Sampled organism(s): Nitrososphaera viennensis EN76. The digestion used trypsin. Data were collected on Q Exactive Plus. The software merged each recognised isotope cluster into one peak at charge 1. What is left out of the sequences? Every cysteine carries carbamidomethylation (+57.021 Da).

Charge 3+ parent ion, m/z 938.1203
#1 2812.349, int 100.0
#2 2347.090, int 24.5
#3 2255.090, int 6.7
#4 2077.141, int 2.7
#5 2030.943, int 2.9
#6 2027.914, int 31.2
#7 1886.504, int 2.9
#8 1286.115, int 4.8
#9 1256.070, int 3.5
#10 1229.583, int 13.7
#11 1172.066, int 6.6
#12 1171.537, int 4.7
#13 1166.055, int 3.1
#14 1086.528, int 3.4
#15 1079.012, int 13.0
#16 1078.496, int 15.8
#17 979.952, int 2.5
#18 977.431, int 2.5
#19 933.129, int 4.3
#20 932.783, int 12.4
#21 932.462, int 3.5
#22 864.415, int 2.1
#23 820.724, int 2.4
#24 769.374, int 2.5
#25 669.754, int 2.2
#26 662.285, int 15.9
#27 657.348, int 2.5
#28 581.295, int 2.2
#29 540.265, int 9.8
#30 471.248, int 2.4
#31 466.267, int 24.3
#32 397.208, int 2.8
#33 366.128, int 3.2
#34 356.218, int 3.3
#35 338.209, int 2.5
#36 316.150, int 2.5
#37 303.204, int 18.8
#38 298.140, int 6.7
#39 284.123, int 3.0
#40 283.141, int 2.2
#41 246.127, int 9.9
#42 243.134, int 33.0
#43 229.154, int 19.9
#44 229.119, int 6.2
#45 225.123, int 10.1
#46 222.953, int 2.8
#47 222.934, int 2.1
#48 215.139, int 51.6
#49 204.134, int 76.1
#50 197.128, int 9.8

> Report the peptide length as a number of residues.
Length: 24 residues.

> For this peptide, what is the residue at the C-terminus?
Residue: lysine (K).

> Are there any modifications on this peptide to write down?
None.

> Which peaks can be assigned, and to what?
2812.35 precursor, 204.13 y2, 215.14 a2, 243.13 b2, 2027.91 y17, 2347.09 b20, 466.27 y4, 303.20 y3, 1078.50 y18++, 225.12 b2-H2O, 540.27 b5-H2O, 298.14 internal LDS-H2O, 2255.09 y19, 229.12 internal LD, 1086.53 b10, 356.22 b3, 366.13 internal SDY, 316.15 internal LDS, 338.21 b3-H2O, 769.37 y7, 657.35 b6, 471.25 b4, 581.30 y5

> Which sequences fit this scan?
EILDSVKADDMDQIQRWTSDYVGK (confidence 99%)

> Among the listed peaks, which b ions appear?
b2, b3, b4, b6, b10 and b20.